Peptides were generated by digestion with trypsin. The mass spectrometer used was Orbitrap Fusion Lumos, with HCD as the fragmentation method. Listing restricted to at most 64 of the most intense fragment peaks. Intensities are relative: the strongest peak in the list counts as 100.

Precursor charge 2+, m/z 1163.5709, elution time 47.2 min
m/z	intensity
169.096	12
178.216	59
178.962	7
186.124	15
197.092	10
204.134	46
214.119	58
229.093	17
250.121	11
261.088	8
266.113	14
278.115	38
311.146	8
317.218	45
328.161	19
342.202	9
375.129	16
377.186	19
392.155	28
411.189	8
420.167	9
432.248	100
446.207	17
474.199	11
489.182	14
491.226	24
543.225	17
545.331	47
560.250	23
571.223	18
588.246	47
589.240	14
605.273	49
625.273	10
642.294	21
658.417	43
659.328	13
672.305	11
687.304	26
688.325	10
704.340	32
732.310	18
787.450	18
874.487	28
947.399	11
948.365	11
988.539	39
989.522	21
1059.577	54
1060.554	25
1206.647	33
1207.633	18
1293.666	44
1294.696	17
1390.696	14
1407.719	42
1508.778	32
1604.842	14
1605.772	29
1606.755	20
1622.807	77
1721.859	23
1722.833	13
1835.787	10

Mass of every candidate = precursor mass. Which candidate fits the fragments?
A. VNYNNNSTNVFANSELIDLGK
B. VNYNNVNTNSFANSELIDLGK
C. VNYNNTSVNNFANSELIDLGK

B, namely VNYNNVNTNSFANSELIDLGK.

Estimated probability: 99%
Fragment assignments: a2+ = 186.124, b2-NH3+ = 197.092, y2+ = 204.134, b2+ = 214.119, int. NN = 229.093, int. NY-CO = 250.121, int. NY = 278.115, y3+ = 317.218, int. NNV = 328.161, int. LID = 342.202, b3+ = 377.186, y4+ = 432.248, b4-NH3+ = 474.199, b4+ = 491.226, y5+ = 545.331, b5-NH3+ = 588.246, b5+ = 605.273, y6+ = 658.417, b6-NH3+ = 687.304, b6+ = 704.340, y7+ = 787.450, y8+ = 874.487, y9+ = 988.539, y10+ = 1059.577, y11+ = 1206.647, y12+ = 1293.666, y13-NH3+ = 1390.696, y13+ = 1407.719, y14+ = 1508.778, y15-NH3+ = 1605.772, y15+ = 1622.807, y16+ = 1721.859